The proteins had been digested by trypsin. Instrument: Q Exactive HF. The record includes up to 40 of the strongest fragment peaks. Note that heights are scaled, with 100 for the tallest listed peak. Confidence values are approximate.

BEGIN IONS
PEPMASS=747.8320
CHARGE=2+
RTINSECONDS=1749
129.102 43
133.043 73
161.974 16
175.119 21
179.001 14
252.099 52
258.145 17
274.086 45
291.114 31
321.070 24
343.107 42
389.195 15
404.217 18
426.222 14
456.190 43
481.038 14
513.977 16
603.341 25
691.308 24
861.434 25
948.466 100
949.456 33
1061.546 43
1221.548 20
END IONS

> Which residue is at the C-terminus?
Lysine (K).

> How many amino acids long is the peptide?
Length: 12 residues.

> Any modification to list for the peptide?
Yes. Modification(s): acetylation on the N-terminus, carbamidomethylation on C2 and carbamidomethylation on C3.

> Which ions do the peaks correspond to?
y3 404.217
y5 603.341
y7 861.434
y8 948.466
y9 1061.546
y11(2+) 691.308
b2 274.086
y1-H2O 129.102
y2-NH3 258.145
immonium C(cam) 133.043

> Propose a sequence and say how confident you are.
#1 [+42.0106]-AC[+57.0215]C[+57.0215]LSEEAKEQK (prob. 0.99)

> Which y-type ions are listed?
y3, y5, y7, y8, y9 and y11.

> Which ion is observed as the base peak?
Ion y8 is the peak at m/z 948.466: the last 8 residues (SEEAKEQK), charge 1+.

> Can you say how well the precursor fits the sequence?
Compared with the calculated m/z (747.8318), the error amounts to +0.3 ppm.

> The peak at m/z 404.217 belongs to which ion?
The peak at m/z 404.217 is assigned to y3, which represents the last 3 residues (EQK), charge 1+.